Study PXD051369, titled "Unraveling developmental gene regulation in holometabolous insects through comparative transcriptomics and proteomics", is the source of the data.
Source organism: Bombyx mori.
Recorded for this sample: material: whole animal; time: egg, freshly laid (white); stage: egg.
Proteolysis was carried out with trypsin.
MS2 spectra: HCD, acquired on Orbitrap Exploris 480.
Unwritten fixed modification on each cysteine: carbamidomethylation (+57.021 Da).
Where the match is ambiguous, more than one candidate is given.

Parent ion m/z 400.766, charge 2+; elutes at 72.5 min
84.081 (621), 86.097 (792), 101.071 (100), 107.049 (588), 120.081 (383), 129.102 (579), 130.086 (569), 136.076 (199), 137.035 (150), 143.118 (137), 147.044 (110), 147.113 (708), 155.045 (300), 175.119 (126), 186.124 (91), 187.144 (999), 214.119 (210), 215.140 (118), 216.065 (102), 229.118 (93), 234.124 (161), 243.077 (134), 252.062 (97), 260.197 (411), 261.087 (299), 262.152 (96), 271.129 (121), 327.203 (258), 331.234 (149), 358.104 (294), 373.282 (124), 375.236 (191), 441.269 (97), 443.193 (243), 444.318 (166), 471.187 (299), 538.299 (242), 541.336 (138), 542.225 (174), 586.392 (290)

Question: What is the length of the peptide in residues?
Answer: Length: 7 residues.

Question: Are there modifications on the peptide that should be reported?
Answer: None to report.

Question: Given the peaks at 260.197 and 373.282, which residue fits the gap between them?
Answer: The spacing comes out at 113.085. That corresponds to leucine or isoleucine (L/I), residue mass 113.084.

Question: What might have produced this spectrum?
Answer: TLNVLLK [high]

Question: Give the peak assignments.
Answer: 84.08 -> immonium K-NH3, 86.10 -> immonium L/I, 129.10 -> y_1-H2O, 130.09 -> y_1-NH3, 147.11 -> y_1, 187.14 -> a_2, 215.14 -> b_2, 260.20 -> y_2, 327.20 -> internal-LNV, 373.28 -> y_3, 541.34 -> b_5, 586.39 -> y_5

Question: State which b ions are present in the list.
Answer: b2 and b5.

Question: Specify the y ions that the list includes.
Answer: y1, y2, y3 and y5.